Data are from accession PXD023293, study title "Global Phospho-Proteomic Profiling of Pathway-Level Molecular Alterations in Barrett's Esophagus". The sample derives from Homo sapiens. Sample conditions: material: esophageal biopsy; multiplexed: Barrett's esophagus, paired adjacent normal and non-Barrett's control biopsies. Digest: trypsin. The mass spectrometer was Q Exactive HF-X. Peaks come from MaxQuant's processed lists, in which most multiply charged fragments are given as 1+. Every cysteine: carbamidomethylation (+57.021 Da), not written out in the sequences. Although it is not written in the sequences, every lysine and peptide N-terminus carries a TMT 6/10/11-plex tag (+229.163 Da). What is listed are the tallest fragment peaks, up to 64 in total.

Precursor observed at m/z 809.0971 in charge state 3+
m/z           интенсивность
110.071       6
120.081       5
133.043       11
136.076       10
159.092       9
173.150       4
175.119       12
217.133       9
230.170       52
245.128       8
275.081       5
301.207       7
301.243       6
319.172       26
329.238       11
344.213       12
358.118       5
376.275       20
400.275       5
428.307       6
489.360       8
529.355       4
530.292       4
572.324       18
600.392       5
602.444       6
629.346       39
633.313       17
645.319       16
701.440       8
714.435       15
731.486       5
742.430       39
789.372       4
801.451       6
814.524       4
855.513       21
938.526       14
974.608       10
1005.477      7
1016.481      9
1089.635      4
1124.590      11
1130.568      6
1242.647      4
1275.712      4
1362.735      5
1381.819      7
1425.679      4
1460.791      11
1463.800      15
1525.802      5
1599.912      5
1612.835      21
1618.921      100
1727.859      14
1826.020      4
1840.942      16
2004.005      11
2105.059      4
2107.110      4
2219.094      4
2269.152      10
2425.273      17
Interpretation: VVTATLWGEDADKFDGSR
Chance of being right: 99%
Next best: -
Modified residues: only the fixed ones; Molecular formula: C102[13C]8H171N25[15N]2O34; Calculated mass: 2424.2691 Da; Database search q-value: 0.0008
Identified fragments:
mz,ion
175.12,y(1)
319.17,y(3)
938.53,y(6)
1124.59,y(8)
1425.68,y(11)
329.24,b(1)
428.31,b(2)
529.36,b(3)
600.39,b(4)
701.44,b(5)
814.52,b(6)
2107.11,b(15)
301.24,a(1)
2425.27,precursor
120.08,imm(F)
159.09,imm(W)
230.17,intact tag